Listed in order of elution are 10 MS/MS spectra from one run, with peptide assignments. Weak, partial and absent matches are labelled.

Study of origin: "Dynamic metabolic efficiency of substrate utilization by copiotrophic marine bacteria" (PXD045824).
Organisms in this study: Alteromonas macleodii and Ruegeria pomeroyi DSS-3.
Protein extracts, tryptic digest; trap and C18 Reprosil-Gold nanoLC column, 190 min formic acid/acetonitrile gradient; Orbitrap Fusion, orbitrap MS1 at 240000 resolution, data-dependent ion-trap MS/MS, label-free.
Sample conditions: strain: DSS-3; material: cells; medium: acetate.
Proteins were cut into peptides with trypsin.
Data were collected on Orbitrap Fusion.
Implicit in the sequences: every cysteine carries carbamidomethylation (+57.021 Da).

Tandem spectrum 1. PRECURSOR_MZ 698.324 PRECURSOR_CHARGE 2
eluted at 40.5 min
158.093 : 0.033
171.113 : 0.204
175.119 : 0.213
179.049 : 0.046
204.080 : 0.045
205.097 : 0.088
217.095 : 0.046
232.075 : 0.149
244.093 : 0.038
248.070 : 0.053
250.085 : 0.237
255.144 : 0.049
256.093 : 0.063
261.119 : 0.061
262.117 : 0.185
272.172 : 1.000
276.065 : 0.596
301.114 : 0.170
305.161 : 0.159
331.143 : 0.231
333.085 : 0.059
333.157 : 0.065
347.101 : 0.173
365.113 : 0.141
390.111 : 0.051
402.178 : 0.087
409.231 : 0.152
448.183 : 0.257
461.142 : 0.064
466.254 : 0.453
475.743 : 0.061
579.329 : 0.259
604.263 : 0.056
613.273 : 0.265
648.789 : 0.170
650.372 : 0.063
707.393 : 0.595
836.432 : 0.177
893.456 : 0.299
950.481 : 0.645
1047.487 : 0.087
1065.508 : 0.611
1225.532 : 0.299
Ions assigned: 175.119 y1, 272.172 y2, 409.231 y3, 466.254 y4, 579.329 y5, 650.372 y6, 707.393 y7, 836.432 y8, 893.456 y9, 950.481 y10, 475.743 y10++, 1065.508 y11, 1225.532 y12, 613.273 y12++, 648.789 y13++, 171.113 b2, 331.143 b3, 158.093 y1-NH3, 255.144 y2-NH3, 1047.487 y11-H2O, 604.263 y12-H2O++, 204.080 internal AC-CO, 232.075 internal AC, 244.093 internal GGE, 248.070 internal CD-CO, 276.065 internal CD, 301.114 internal GGEG, 333.085 internal CDG, 347.101 internal ACD
Hits:
* VACDGGEGALGHPR (99%)
Theoretical neutral mass: 1394.6361 Da
Explained intensity: 82%
Bond coverage: 13 of 13

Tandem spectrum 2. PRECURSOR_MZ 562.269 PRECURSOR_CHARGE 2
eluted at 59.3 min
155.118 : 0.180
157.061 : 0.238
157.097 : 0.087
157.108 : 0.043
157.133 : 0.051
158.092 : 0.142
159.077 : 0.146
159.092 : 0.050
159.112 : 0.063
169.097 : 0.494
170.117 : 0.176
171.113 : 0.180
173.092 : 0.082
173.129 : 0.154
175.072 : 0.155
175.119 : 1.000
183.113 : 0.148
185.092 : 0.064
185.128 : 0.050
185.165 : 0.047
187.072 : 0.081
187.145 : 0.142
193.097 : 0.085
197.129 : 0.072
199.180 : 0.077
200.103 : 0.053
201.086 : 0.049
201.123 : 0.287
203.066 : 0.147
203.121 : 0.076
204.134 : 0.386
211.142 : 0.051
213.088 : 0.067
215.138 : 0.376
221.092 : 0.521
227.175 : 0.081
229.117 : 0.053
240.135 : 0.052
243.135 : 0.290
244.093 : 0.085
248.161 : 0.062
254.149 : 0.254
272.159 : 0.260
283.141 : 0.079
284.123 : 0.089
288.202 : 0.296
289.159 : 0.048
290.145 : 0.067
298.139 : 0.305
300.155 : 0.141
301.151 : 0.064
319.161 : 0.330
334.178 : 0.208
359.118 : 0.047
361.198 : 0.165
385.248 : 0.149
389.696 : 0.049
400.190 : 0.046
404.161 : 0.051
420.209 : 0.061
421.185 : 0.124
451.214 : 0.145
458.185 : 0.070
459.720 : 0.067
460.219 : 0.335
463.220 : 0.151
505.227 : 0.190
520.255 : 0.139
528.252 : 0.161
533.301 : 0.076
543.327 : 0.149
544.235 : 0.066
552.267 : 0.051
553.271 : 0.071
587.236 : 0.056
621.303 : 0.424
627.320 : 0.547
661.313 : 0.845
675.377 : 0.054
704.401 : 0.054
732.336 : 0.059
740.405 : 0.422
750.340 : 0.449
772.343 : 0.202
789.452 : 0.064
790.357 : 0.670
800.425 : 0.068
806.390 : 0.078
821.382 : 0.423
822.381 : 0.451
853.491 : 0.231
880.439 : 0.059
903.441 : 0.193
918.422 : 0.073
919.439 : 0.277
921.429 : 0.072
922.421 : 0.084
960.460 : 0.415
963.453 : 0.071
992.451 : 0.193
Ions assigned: 204.134 y2, 319.161 y3, 505.227 y5, 661.313 y7, 790.357 y8, 903.441 y9, 960.460 y10, 221.092 b2, 334.178 b3, 463.220 b4, 301.151 y3-H2O, 544.235 y6-H2O, 772.343 y8-H2O, 193.097 a2, 244.093 internal GGE, 300.155 internal GIE, 359.118 internal GGED
Hits:
* YGIEVGGEDGK (99%)
Theoretical neutral mass: 1122.5193 Da
Explained intensity: 26%
Bond coverage: 7 of 10
Likely interfering peptide: SDPAETVMDR, charge 2, m/z 560.75; its peaks: 175.119 y1, 203.066 b2, 290.145 y2, 421.185 y3, 520.255 y4, 621.303 y5, 750.340 y6, 821.382 y7

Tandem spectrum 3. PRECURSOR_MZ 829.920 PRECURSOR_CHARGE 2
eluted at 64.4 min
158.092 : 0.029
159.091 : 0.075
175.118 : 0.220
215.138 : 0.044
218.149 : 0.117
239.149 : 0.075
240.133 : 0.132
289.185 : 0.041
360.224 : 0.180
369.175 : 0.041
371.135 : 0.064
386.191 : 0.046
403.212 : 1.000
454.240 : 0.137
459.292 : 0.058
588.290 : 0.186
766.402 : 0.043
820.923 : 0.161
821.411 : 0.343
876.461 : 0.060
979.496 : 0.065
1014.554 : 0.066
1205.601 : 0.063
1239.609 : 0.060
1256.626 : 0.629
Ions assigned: 175.118 y1, 403.212 y3, 979.496 y9, 1205.601 y11, 454.240 b4, 876.461 b8, 1256.626 b12, 158.092 y1-NH3, 386.191 y3-NH3, 1239.609 b12-NH3, 820.923 precursor-H2O++, 821.411 precursor-NH3++
Hits:
* RAPEPEPVPAPDPMR (90%)
Theoretical neutral mass: 1657.8246 Da
Explained intensity: 72%
Bond coverage: 5 of 14

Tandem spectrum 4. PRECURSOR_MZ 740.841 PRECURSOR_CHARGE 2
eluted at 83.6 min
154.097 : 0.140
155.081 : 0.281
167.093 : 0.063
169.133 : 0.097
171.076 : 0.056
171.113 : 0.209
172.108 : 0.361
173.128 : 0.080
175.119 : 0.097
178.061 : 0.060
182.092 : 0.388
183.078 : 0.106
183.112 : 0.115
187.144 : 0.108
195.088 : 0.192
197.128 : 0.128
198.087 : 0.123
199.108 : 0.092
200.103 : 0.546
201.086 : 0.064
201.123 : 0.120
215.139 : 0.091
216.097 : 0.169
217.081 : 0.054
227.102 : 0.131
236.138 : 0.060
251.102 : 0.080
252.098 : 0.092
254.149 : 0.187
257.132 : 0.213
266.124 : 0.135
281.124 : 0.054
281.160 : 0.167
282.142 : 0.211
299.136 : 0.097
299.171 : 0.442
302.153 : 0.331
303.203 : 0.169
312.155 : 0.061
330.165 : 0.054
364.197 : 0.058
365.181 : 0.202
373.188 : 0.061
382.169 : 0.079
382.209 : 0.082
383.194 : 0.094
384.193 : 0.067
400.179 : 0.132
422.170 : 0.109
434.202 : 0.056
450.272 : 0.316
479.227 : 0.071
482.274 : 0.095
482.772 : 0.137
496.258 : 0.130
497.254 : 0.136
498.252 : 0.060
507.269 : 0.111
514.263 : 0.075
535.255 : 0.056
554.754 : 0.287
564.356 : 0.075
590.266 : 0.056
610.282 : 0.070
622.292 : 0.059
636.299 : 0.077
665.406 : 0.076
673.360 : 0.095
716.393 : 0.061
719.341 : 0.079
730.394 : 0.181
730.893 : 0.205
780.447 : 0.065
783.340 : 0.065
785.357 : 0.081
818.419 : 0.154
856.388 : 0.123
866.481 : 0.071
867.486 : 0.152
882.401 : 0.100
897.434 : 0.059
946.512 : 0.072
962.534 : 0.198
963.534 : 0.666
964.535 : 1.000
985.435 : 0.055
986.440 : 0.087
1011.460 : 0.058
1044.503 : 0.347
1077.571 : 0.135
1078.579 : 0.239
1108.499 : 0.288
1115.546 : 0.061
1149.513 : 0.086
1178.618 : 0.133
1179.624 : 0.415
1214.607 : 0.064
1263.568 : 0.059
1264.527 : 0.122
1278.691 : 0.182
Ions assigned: 422.170 y3, 535.255 y4, 636.299 y5, 783.340 y6, 882.401 y7, 1011.460 y8, 1108.499 y9, 554.754 y9++, 590.266 y10++, 171.113 b2, 302.153 b3, 373.188 b4, 719.341 y6-CH4SO, 1044.503 y9-CH4SO, 1115.546 y10-CH4SO
Hits:
* GLMAPEVM[Oxidation]TLCDK (90%)
Theoretical neutral mass: 1479.6772 Da
Explained intensity: 15%
Bond coverage: 9 of 12
Likely interfering peptide: LTDYEAYDFANR, charge 2, m/z 739.33; its peaks: 175.119 y1, 215.139 b2, 330.165 b3, 507.269 y4, 622.292 y5, 785.357 y6, 856.388 y7, 985.435 y8

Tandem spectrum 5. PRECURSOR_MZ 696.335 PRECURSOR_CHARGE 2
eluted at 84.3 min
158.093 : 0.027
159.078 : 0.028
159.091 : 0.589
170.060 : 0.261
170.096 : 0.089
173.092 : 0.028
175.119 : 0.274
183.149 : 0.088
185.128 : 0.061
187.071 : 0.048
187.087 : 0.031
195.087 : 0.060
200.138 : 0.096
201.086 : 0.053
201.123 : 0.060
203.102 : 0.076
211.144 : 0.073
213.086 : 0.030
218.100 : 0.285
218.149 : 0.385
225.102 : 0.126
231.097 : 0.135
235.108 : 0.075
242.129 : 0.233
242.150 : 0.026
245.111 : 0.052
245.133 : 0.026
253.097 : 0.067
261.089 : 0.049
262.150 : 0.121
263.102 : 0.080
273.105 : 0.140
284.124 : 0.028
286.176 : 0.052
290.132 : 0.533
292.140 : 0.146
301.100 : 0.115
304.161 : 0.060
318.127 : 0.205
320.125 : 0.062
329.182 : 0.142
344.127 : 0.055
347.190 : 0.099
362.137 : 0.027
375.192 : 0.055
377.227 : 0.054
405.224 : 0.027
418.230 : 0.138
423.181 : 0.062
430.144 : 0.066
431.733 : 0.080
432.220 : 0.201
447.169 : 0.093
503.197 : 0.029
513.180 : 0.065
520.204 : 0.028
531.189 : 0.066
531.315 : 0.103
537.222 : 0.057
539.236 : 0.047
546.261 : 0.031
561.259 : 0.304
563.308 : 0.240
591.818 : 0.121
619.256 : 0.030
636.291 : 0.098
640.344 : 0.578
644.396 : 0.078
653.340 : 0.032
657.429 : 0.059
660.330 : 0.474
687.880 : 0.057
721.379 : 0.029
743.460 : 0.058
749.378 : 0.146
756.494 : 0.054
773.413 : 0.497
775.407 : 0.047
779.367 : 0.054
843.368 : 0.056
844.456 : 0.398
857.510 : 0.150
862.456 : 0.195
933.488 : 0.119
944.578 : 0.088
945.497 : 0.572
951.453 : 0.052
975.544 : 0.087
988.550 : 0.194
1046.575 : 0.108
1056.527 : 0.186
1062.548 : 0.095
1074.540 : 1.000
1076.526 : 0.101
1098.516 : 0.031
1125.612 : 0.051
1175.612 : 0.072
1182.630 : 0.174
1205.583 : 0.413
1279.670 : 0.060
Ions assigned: 175.119 y1, 304.161 y2, 432.220 y3, 561.259 y4, 660.330 y5, 773.413 y6, 844.456 y7, 945.497 y8, 1074.540 y9, 1205.583 y10, 318.127 b2, 447.169 b3, 619.256 b5, 158.093 y1-NH3, 1056.527 y9-H2O, 290.132 a2, 173.092 internal TA, 185.128 internal AL, 203.102 internal ET-CO, 213.086 internal ET-H2O, 231.097 internal ET, 261.089 internal ME, 286.176 internal TAL, 344.127 internal MET-H2O, 362.137 internal MET, 159.091 imm(W)
Hits:
* WMETALVEQER (99%)
Theoretical neutral mass: 1390.6551 Da
Explained intensity: 47%
Bond coverage: 10 of 10
Likely interfering peptide: LPGHMNVLLAEAK, charge 2, m/z 696.89; its peaks: 211.144 b2, 218.149 y2, 347.190 y3, 405.224 b4, 418.230 y4, 531.315 y5, 644.396 y6, 743.460 y7, 749.378 b7, 857.510 y8, 862.456 b8, 975.544 b9, 988.550 y9, 1046.575 b10, 1125.612 y10, 1182.630 y11

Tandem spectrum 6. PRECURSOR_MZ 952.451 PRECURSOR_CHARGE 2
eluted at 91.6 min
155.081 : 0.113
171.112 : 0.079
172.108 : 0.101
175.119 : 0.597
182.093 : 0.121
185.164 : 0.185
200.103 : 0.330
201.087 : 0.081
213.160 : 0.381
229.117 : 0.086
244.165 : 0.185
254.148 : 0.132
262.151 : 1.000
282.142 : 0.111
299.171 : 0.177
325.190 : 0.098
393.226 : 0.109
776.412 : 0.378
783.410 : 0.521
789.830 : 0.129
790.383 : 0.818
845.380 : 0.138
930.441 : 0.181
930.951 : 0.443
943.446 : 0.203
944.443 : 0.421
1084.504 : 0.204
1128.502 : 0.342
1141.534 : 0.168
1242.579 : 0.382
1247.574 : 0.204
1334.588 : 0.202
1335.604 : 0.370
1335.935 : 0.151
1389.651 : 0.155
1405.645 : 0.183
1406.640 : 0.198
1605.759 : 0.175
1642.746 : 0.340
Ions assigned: 175.119 y1, 783.410 y7, 1084.504 y10, 1247.574 y11, 1334.588 y12, 1405.645 y13, 200.103 b2, 299.171 b3, 182.093 b2-H2O, 282.142 b3-NH3, 172.108 a2, 943.446 precursor-H2O++, 1406.640 y13 M+1
Hits:
* QAVAEASYGEDGVAAFYR (90%)
Theoretical neutral mass: 1902.8748 Da
Explained intensity: 31%
Bond coverage: 8 of 17

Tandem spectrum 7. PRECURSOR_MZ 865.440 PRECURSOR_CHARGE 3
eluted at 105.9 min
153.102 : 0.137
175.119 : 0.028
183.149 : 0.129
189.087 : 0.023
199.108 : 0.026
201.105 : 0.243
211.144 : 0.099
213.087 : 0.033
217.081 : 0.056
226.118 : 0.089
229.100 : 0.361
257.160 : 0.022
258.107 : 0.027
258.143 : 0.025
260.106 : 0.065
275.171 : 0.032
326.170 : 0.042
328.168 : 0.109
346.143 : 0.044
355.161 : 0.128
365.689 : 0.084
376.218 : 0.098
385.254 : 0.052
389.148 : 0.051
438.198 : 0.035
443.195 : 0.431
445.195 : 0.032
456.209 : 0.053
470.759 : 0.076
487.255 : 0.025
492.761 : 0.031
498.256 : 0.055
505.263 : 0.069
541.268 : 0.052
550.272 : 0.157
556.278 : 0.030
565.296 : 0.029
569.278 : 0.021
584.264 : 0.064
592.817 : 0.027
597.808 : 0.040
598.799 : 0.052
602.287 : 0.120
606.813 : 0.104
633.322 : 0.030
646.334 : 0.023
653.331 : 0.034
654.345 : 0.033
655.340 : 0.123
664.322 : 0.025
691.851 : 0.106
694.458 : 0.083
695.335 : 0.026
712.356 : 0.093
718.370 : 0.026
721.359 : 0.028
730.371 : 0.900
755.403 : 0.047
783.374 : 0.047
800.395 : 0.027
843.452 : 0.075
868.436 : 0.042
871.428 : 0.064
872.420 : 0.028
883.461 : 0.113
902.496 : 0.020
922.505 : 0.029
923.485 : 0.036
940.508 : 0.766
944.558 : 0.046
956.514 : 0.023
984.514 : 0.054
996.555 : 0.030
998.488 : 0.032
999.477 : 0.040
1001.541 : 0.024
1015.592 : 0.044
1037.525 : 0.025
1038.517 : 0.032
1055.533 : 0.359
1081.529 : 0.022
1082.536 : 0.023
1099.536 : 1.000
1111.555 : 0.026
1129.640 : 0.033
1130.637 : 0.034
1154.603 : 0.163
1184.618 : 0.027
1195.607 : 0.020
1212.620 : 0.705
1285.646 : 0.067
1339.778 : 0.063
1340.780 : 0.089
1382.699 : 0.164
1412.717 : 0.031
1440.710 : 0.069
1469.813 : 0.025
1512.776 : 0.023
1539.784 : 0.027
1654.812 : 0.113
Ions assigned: 275.171 y2, 376.218 y3, 505.263 y4, 633.322 y5, 730.371 y6, 365.689 y6++, 843.452 y7, 940.508 y8, 470.759 y8++, 1055.533 y9, 1154.603 y10, 1285.646 y11, 1382.699 y12, 691.851 y12++, 217.081 b2, 602.287 b5, 800.395 b7, 871.428 b8, 984.514 b9, 492.761 b9++, 1099.536 b10, 550.272 b10++, 1212.620 b11, 606.813 b11++, 655.340 b12++, 1440.710 b13, 1539.784 b14, 1654.812 b15, 257.160 y2-H2O, 258.143 y2-NH3, 487.255 y4-H2O, 712.356 y6-H2O, 922.505 y8-H2O, 923.485 y8-NH3, 1037.525 y9-H2O, 1038.517 y9-NH3, 1081.529 b10-H2O, 541.268 b10-H2O++, 597.808 b11-H2O++, 646.334 b12-H2O++, 189.087 a2, 956.514 a9, 1184.618 a11, 1412.717 a13, 183.149 internal LP-CO, 199.108 internal PT, 201.105 internal PM-CO, 211.144 internal LP, 213.087 internal DP, 226.118 internal PQ, 229.100 internal PM, 258.107 internal QE, 326.170 internal DLP, 328.168 internal PMV, 346.143 internal MVD, 355.161 internal PQE, 443.195 internal PMVD, 456.209 internal PQET, 498.256 internal PTALD, 565.296 internal PLPQE, 584.264 internal PQETQ, 653.331 internal PMVDPL, 1082.536 b10-H2O M+1
Hits:
* TDQTRPTALDLPMVDPLPQETQK (99%)
Theoretical neutral mass: 2593.3058 Da
Explained intensity: 84%
Bond coverage: 17 of 22

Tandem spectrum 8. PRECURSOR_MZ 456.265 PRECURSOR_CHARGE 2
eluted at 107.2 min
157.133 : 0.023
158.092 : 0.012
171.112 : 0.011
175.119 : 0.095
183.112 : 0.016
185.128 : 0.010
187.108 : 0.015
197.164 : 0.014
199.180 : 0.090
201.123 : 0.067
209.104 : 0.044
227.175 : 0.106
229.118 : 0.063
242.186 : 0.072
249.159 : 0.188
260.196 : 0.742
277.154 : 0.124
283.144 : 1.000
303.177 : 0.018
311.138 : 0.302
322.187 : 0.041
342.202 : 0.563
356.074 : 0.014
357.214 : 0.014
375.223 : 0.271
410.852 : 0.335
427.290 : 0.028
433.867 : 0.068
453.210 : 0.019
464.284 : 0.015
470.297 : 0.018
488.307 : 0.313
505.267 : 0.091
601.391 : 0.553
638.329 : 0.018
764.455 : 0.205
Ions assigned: 260.196 y2, 375.223 y3, 488.307 y4, 601.391 y5, 764.455 y6, 311.138 b2, 242.186 y2-H2O, 357.214 y3-H2O, 470.297 y4-H2O, 283.144 a2, 199.180 internal IL-CO, 201.123 internal LD-CO, 227.175 internal IL, 229.118 internal LD, 249.159 internal YI-CO, 277.154 internal YI, 342.202 internal ILD, 505.267 internal YILD
Hits:
* FYILDLK (99%)
Theoretical neutral mass: 910.5164 Da
Explained intensity: 86%
Bond coverage: 5 of 6

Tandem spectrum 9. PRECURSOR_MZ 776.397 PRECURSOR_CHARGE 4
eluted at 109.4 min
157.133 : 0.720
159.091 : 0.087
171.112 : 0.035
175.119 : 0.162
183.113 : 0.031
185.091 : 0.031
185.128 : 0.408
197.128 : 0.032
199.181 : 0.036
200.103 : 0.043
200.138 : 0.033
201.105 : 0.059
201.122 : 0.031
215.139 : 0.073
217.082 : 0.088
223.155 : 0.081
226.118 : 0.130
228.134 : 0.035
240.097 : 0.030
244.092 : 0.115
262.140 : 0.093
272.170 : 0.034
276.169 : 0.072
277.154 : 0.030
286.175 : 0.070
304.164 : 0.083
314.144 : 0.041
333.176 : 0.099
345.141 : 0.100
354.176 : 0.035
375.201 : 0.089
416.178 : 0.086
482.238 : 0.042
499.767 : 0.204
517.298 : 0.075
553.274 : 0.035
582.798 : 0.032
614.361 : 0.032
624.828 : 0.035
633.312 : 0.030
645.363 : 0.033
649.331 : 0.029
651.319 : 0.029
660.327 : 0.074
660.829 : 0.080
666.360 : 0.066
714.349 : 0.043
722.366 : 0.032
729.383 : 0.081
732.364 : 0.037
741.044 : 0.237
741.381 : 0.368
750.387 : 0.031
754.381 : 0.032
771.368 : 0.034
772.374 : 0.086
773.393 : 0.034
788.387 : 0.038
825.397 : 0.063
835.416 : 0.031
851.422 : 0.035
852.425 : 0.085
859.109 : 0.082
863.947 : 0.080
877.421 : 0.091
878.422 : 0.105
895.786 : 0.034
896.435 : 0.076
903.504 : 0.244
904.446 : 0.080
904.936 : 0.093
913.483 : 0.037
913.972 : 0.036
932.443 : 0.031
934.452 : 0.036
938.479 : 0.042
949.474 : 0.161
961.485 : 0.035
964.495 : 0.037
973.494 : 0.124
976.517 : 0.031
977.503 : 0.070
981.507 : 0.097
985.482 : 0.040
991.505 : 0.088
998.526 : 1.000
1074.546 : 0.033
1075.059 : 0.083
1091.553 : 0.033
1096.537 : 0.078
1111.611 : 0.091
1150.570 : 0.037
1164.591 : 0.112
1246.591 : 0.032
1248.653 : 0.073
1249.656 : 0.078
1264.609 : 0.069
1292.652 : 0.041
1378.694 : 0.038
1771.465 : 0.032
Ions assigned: 262.140 y2, 333.176 y3, 517.298 y5, 645.363 y6, 998.526 y9, 499.767 y9++, 1111.611 y10, 1248.653 y11, 624.828 y11++, 981.507 y17++, 1074.546 y18++, 973.494 y25+++, 185.128 b2, 286.175 b3, 157.133 a2, 314.144 internal AQN, 345.141 internal TDQ, 354.176 internal PQQ, 416.178 internal TDQA, 482.238 internal PQQQ, 553.274 internal PQQQA, 666.360 internal PQQQAL, 159.091 imm(W), 1249.656 y11 M+1
Hits:
* ALTDQAQNLWHVSNLYHIPQQQALADK (90%)
Theoretical neutral mass: 3101.5683 Da
Explained intensity: 43%
Bond coverage: 11 of 26

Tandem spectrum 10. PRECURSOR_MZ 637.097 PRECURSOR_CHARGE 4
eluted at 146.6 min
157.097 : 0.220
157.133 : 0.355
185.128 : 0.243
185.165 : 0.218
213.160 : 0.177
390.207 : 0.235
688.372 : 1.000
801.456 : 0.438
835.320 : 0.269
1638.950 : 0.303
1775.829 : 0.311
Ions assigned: 390.207 y4, 688.372 y8, 801.456 y9, 157.097 b2, 157.133 internal AL-CO, 185.128 internal AL
Hits:
* GVGSEADFKLIEALADKLGAAVGASR (60%)